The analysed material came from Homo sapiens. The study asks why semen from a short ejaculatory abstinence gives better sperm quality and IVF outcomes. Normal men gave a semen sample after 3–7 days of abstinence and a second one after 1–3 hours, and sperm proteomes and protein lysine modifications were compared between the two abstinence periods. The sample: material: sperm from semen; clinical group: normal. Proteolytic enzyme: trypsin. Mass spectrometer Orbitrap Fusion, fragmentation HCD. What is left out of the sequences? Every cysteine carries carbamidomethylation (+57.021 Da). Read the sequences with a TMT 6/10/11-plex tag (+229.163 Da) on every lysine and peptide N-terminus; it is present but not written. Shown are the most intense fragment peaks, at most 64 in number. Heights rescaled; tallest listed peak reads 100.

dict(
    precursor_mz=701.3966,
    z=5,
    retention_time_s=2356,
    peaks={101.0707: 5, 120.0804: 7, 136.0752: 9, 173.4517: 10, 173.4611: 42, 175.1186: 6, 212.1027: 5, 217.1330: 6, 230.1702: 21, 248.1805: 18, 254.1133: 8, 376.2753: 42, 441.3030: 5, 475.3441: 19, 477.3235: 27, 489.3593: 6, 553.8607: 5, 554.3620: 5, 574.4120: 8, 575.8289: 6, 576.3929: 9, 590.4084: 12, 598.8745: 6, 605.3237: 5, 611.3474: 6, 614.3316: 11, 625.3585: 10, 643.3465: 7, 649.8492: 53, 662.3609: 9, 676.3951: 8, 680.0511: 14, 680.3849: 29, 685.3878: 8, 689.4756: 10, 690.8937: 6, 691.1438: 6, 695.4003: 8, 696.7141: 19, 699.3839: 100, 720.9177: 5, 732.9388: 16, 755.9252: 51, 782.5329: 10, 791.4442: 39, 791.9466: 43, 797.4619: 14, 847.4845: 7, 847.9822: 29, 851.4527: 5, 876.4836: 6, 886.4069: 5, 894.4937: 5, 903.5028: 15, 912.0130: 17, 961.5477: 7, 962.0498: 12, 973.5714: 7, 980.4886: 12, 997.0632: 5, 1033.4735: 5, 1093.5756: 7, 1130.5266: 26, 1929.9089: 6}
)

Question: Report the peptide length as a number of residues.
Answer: 25 amino acid residues.

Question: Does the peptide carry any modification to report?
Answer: None to report.

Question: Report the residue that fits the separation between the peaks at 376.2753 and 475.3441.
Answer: For a gap of 99.0688, the match is valine (V), with residue mass 99.0684.

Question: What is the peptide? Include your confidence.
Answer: SVRPNDEVTAVLAVQTELKECMVVK (0.99)

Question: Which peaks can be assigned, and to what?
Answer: immonium Q = 101.0707, internal-PN = 212.1027, tag ion = 230.1702, y(1) = 376.2753, y(2) = 475.3441, b(3)-H2O = 554.3620, y(3) = 574.4120, b(9)-H2O^2 = 605.3237, b(9)^2 = 614.3316, b(10)^2 = 649.8492, y(7)^2 = 676.3951, b(11)^2 = 699.3839, y(8)^2 = 732.9388, b(12)^2 = 755.9252, b(13)^2 = 791.4442, b(13)^2 M+1 = 791.9466, y(9)^2 = 797.4619, y(10)^2 = 847.9822, y(11)-NH3^2 = 903.5028, y(11)^2 = 912.0130, y(12)^2 = 961.5477, y(12)^2 M+1 = 962.0498, y(13)^2 = 997.0632

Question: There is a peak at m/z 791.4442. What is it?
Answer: m/z 791.4442 = b(13)^2; the first 13 residues (SVRPNDEVTAVLA), charge 2+.

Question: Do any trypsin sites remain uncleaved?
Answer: Cleavage did not occur after K19; the total is 1.